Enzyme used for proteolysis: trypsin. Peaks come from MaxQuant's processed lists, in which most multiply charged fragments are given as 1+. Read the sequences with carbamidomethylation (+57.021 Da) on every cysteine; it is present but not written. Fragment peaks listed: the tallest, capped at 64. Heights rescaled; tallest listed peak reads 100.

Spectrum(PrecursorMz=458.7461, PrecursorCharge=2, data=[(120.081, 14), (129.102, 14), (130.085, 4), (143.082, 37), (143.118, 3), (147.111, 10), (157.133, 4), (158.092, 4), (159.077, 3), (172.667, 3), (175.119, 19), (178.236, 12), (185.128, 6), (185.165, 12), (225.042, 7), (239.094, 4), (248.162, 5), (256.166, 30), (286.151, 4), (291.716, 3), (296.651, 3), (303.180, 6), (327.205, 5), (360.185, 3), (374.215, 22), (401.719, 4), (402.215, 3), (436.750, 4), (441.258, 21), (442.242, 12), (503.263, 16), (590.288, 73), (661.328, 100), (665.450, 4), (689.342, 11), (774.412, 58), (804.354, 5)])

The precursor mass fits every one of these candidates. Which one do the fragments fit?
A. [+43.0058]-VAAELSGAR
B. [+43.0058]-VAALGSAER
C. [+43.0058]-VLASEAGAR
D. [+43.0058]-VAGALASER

C, which is [+43.0058]-VLASEAGAR.

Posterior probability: 85%
Fragment assignments: 143.082 b1, 157.133 int(LA-CO), 158.092 y1-NH3, 159.077 int(AS), 175.119 y1, 185.128 int(LA), 256.166 b2, 286.151 y3-NH3, 303.180 y3, 327.205 b3, 374.215 y4, 503.263 y5, 590.288 y6, 661.328 y7, 774.412 y8